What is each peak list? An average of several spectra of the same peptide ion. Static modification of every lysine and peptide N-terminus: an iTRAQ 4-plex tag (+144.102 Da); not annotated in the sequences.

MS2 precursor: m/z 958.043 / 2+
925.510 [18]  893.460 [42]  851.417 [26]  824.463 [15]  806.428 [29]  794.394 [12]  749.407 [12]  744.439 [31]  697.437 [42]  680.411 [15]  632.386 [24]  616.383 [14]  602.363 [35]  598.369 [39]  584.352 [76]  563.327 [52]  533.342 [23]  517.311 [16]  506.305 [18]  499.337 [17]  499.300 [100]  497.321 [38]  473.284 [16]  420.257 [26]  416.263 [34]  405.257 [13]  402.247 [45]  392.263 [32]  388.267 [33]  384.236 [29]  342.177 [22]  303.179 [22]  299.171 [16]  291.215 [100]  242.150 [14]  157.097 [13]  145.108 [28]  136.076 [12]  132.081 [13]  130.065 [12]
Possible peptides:
  SALTVQFVTGSFIEK (prob. 99%)
Formula: C83[13C]6H143N19[15N]2O25
Calculated monoisotopic mass: 1914.0706 Da
Matched intensity: 47%
Stretches of unproven order: S1-A2, F7-V8, G10-S11
Assignments:
925.510 [18] [y7]  893.460 [42] [unknown]  851.417 [26] [unknown]  824.463 [15] [y6]  806.428 [29] [unknown]  794.394 [12] [unknown]  749.407 [12] [unknown]  744.439 [31] [b6]  697.437 [42] [unknown]  680.411 [15] [y4]  632.386 [24] [unknown]  616.383 [14] [b5]  602.363 [35] [unknown]  598.369 [39] [b5-H2O]  584.352 [76] [unknown]  563.327 [52] [unknown]  533.342 [23] [y3]  517.311 [16] [b4]  506.305 [18] [unknown]  499.337 [17] [unknown]  499.300 [100] [b4-H2O]  497.321 [38] [unknown]  473.284 [16] [unknown]  420.257 [26] [y2]  416.263 [34] [b3]  405.257 [13] [unknown]  402.247 [45] [y2-H2O]  392.263 [32] [unknown]  388.267 [33] [a3]  384.236 [29] [unknown]  342.177 [22] [unknown]  303.179 [22] [b2]  299.171 [16] [unknown]  291.215 [100] [y1]  242.150 [14] [unknown]  157.097 [13] [unknown]  145.108 [28] [cleaved tag]  136.076 [12] [unknown]  132.081 [13] [unknown]  130.065 [12] [unknown]

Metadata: Sample source (organism): Plasmodium falciparum. Dissociation method: HCD.